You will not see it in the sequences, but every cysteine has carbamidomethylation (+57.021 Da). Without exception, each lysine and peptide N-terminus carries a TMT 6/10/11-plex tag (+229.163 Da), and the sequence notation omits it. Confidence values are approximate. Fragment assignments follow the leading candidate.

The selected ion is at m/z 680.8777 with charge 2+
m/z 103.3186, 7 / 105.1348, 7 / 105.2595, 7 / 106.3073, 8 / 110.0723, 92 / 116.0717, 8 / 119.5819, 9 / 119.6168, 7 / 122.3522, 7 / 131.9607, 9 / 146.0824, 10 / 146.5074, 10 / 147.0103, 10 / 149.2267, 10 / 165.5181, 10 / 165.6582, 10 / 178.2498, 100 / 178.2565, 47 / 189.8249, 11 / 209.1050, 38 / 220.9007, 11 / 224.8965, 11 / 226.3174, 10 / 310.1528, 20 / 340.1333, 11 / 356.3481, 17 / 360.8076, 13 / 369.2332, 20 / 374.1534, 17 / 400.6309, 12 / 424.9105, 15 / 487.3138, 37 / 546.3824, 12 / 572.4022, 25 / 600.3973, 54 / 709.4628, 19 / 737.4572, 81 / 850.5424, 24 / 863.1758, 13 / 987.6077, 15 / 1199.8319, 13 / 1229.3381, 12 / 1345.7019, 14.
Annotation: 374.1534 y3, 487.3138 b3, 600.3973 b4, 737.4572 b5, 369.2332 b5++, 850.5424 b6, 987.6077 b7, 572.4022 a4, 709.4628 a5, 110.0723 Imm-H
Match: SIGIHLHH(ox)AM 0.80 or SIGIHLHHAM(ox) 0.15
The fragments leave the site open.
Source protein: Aldehyde oxidase and xanthine dehydrogenase molybdopterin binding (Dhaf_3146, B8G1B6)
Residues: 390-399
Organism: Desulfitobacterium hafniense

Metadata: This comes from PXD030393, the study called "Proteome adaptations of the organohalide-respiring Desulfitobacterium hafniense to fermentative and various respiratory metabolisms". Sample: Desulfitobacterium hafniense DCB-2. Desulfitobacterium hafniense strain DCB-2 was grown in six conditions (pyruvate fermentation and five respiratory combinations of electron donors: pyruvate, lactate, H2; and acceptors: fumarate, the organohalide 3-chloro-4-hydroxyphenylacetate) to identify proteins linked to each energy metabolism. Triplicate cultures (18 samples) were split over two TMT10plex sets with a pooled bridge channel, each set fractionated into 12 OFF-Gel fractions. Sample conditions: strain: DCB-2; material: cells; extract: OFF-Gel peptide fraction; fraction: 10. The peptides come from proteins digested with trypsin. Peptides were fragmented with HCD and the spectra were recorded on Orbitrap Fusion Lumos.